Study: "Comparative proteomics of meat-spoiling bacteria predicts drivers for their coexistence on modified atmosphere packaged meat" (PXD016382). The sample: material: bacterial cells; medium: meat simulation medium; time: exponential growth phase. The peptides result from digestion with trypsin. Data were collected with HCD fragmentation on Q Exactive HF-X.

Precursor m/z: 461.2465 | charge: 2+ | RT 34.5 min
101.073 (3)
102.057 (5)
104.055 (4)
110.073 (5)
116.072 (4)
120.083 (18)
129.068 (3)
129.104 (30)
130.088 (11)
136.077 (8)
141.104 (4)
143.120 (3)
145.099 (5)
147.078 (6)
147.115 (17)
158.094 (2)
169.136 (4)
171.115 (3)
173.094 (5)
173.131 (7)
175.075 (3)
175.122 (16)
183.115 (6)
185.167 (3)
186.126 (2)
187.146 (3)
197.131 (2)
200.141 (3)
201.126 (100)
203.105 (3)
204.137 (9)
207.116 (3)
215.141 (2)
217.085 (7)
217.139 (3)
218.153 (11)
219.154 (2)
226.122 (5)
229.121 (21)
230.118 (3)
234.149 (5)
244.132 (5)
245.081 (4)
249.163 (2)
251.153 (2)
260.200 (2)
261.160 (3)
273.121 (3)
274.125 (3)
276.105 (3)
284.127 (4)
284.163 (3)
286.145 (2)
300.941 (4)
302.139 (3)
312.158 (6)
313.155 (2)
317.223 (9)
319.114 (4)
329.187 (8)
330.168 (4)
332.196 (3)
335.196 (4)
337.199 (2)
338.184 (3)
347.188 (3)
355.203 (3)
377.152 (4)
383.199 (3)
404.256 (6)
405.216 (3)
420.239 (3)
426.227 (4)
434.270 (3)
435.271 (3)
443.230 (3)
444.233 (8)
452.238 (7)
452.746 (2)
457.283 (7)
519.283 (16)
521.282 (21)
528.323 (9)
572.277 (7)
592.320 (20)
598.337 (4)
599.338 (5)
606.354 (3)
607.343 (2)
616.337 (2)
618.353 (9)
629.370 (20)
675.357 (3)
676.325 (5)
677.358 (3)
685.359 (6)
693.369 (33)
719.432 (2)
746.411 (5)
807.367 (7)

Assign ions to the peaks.
147.115  y1 +K
204.137  y2 +G
317.223  y3 +I
521.282  y5 +GM[+15.9949]
592.320  y6 +A
693.369  y7 +T
347.188  y7²⁺
229.121  b2 +DL
330.168  b3 +T
129.104  y1-H2O
130.088  y1-NH3
186.126  y2-H2O
457.283  y5-CH4SO
528.323  y6-CH4SO
629.370  y7-CH4SO
675.357  y7-H2O
338.184  y7-H2O²⁺
312.158  b3-H2O
383.199  b4-H2O
201.126  a2
452.238  prec-H2O²⁺
101.073  int(AG-CO)
129.068  int(AG)
143.120  int(IG-CO)
145.099  int(TA-CO)
171.115  int(IG)
173.094  int(TA)
187.146  int(LT-CO)
197.131  int(LT-H2O)
215.141  int(LT)
230.118  int(TAG)
276.105  int(AGM[+15.9949])
377.152  int(TAGM[+15.9949])
104.055  M immonium

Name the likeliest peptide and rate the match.
1) DLTAGM[+15.9949]IGK, 99%

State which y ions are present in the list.
y1, y2, y3, y5, y6 and y7.

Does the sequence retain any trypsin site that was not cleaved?
Count: 0.

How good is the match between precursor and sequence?
We calculate m/z 461.2391, so the error is +16.0 ppm.

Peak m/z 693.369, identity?
What appears at m/z 693.369 is y7, namely the last 7 residues (TAGMIGK), charge 1+.